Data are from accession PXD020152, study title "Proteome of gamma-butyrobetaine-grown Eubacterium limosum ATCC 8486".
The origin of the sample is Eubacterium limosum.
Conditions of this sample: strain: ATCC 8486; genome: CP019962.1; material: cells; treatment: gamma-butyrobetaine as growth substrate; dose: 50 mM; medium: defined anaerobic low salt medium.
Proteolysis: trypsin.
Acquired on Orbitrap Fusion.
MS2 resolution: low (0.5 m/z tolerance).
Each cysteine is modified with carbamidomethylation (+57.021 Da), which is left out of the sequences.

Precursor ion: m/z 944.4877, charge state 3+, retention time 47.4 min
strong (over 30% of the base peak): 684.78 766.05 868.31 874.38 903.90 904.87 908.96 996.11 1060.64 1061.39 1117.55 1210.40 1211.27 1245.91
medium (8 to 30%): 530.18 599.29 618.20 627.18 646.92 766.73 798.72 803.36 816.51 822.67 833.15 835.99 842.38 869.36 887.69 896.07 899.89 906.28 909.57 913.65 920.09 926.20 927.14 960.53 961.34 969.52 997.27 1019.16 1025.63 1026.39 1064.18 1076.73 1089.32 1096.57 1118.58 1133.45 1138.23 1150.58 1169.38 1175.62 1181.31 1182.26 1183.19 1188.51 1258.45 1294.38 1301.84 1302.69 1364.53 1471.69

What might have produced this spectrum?
LDLAGELEAIYLYDAHVQATDNVVAK (0.99)

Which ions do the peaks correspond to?
530.18 = y5; 599.29 = b6; 684.78 = y13(2+); 766.05 = y14(2+); 822.67 = y15(2+); 903.90 = y16(2+); 960.53 = y17(2+); 996.11 = y18(2+); 1025.63 = b10; 1060.64 = y19(2+); 1117.55 = y20(2+); 1188.51 = b11; 1210.40 = y22(2+); 1245.91 = y23(2+); 1258.45 = b23(2+); 1301.84 = b12; 1302.69 = b12 M+1

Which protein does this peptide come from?
Demethoxyubiquinone hydroxylase family protein (PTZ04_11995, A0ABT5USZ7), residues 27 to 52 (not unique: other genes encoding it, 2).

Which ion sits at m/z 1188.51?
m/z 1188.51 is assigned as b11, that is, the first 11 residues (LDLAGELEAIY), charge 1+.

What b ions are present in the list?
b6, b10, b11, b12 and b23.